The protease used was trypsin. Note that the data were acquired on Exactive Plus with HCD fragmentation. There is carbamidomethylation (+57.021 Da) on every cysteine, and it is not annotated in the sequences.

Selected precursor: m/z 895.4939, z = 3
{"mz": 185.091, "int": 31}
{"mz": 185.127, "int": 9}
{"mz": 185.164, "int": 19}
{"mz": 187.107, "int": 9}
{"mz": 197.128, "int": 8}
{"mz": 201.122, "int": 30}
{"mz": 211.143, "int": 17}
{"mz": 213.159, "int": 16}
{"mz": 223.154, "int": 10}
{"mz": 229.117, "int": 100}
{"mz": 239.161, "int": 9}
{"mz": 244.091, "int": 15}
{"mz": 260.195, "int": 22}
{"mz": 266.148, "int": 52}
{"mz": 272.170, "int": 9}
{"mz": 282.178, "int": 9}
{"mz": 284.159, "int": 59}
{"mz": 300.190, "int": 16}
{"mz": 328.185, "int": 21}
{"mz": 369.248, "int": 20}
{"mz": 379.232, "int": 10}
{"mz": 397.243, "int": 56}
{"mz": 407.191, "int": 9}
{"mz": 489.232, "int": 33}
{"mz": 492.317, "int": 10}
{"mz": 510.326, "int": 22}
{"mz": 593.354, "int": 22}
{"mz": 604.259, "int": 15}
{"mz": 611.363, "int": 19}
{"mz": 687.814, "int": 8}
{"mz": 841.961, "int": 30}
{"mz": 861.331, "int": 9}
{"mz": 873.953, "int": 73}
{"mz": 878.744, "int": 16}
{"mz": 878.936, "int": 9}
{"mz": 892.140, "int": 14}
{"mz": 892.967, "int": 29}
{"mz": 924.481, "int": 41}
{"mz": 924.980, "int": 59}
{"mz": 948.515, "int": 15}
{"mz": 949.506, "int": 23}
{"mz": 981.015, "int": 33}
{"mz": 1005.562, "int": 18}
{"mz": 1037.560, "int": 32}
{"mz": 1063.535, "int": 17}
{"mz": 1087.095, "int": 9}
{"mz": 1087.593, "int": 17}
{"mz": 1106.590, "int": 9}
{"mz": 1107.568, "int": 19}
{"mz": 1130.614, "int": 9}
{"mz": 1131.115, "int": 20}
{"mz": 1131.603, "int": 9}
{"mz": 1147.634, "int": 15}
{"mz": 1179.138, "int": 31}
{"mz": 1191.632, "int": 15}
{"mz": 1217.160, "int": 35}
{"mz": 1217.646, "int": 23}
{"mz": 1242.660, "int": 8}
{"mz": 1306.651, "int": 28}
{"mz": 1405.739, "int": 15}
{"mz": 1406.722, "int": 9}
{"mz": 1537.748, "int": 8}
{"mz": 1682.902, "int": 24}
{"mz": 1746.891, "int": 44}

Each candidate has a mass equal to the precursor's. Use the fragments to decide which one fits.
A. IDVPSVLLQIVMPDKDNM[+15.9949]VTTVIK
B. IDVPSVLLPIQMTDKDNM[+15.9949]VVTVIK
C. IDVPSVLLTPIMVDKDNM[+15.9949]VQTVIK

Which one? C, IDVPSVLLTPIMVDKDNM[+15.9949]VQTVIK. Tally of matched b and y ions: 9 for A, 10 for B and 16 for C.

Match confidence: 0.99
Fragment ions:
229.117  b2
873.953  y15(2+)
284.159  internal VPS
924.980  y16(2+) isotope
397.243  internal PSVL
266.148  internal VPS-H2O
1746.891  y15
924.481  y16(2+)
981.015  y17(2+)
1037.560  y18(2+)
1179.138  y21(2+)
841.961  y15-CH4SO(2+)
201.122  a2
1306.651  y11
1682.902  y15-CH4SO
260.195  y2
510.326  internal PSVLL
328.185  b3
1131.115  y20(2+) isotope
1005.562  y18-CH4SO(2+)
1063.535  y9
1087.593  y19(2+) isotope
300.190  a3
1405.739  y12
1191.632  y10
948.515  y8
1130.614  y20(2+)
1087.095  y19(2+)
1242.660  y11-CH4SO